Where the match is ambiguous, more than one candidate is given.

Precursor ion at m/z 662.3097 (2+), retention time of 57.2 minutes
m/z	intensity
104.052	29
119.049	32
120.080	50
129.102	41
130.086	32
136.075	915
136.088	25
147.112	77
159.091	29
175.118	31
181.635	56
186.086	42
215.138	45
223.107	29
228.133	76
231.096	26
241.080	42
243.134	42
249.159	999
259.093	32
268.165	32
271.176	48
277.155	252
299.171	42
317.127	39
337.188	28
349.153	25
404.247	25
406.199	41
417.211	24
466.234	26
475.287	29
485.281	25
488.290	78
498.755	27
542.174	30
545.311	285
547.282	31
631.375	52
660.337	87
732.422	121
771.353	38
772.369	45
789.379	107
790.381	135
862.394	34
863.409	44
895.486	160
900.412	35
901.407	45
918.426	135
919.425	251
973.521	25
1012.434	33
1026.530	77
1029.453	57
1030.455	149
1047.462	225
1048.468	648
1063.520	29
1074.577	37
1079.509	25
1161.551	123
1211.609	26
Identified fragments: 104.052 -> Imm-M | 129.102 -> y1-H2O | 130.086 -> y1-NH3 | 136.075 -> Imm-Y | 147.112 -> y1 | 215.138 -> int. LE-CO | 231.096 -> int. EE-CO | 241.080 -> int. EE-H2O | 243.134 -> int. LE | 249.159 -> a2 | 259.093 -> int. EE | 268.165 -> int. GPL | 277.155 -> b2 | 406.199 -> b3 | 488.290 -> y4 | 545.311 -> y5 | 660.337 -> y6 | 789.379 -> y7 | 900.412 -> y8-H2O | 901.407 -> y8-NH3 | 918.426 -> y8 | 1029.453 -> y9-H2O | 1047.462 -> y9
Candidate peptides:
1. YLEEEDGPLMK 0.99
Chemical formula: C58H90N12O21S
Monoisotopic mass: 1322.6064 Da
Mass error: -1.2 ppm
Share of listed intensity explained: 56%
Taxon: Arabidopsis thaliana
Neutral mass: 1322.605 Da
Residues the ladder does not order: Y1-L2, P8-M10

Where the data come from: Organism: Arabidopsis thaliana. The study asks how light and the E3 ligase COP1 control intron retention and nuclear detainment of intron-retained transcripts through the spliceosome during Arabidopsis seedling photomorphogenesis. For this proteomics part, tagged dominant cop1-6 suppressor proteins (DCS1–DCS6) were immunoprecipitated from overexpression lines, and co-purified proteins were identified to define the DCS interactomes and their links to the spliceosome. Experimental condition: genotype: DCS2 overexpression (YFP tag); treatment: immunoprecipitation bait DCS2 (YFP tag). Digestion protease: trypsin. MS2 spectra: HCD, acquired on Orbitrap Fusion.